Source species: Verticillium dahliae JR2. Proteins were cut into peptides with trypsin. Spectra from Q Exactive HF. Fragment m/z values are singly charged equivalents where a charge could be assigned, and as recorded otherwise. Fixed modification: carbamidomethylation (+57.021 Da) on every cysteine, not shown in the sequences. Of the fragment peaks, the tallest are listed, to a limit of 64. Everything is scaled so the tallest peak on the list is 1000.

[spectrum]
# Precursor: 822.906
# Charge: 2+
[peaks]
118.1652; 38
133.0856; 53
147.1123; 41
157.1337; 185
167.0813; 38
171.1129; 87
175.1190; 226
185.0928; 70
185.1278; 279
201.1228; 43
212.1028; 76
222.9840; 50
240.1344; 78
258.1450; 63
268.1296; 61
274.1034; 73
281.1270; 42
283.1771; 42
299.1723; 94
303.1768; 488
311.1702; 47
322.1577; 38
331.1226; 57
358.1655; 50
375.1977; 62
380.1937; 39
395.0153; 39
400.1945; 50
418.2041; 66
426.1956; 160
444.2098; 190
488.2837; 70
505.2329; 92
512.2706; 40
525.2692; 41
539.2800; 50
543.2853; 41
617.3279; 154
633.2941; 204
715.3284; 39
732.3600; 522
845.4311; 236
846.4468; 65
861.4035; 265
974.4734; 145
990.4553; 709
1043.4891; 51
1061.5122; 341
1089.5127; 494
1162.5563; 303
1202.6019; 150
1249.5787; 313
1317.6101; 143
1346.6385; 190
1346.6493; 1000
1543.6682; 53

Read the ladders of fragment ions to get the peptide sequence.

Precursor: m/z 822.906; charge: 2+; neutral mass: 1643.797 Da.

y ions, from the C-terminus, starting at water plus a proton (19.018):
y1 175.1190: +156.1012 = R
y3 375.1977: +200.0787 = a mass that would fit A + E
y4 488.2837: +113.0860 = L/I
y5 617.3279: +129.0442 = E
y6 732.3600: +115.0321 = D
y7 845.4311: +113.0711 = L/I
y8 974.4734: +129.0423 = E
y9 1061.5122: +87.0388 = S
y10 1162.5563: +101.0441 = T
y11 1249.5787: +87.0224 = S
y12 1346.6385: +97.0598 = P
Last y -> MH+ (whole peptide): 298.17 = unidentified residues

The b series is read from the N-terminus and starts from a proton (1.007):
b2 185.1278: +184.1205 = a mass that would fit A + L/I
b3 299.1723: +114.0445 = N

The steps fix (184.1205 Da)NPSTSELDEL(200.0787 Da)R, where a mass stands for residues that they leave open. I and L are not distinguished.

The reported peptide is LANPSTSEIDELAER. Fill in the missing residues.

Gap 184.1205 -> LA (184.121)
Gap 200.0787 -> AE (200.080)
The whole peptide comes to 1643.800 Da, against 1643.797 measured.

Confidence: secure
Ions assigned: 175.1190 -> y1 +R | 375.1977 -> y3 +AE | 488.2837 -> y4 +L | 617.3279 -> y5 +E | 732.3600 -> y6 +D | 845.4311 -> y7 +I | 974.4734 -> y8 +E | 1061.5122 -> y9 +S | 1162.5563 -> y10 +T | 1249.5787 -> y11 +S | 1346.6385 -> y12 +P | 185.1278 -> b2 +LA | 299.1723 -> b3 +N | 358.1655 -> y3-NH3 | 715.3284 -> y6-NH3 | 1043.4891 -> y9-H2O | 157.1337 -> a2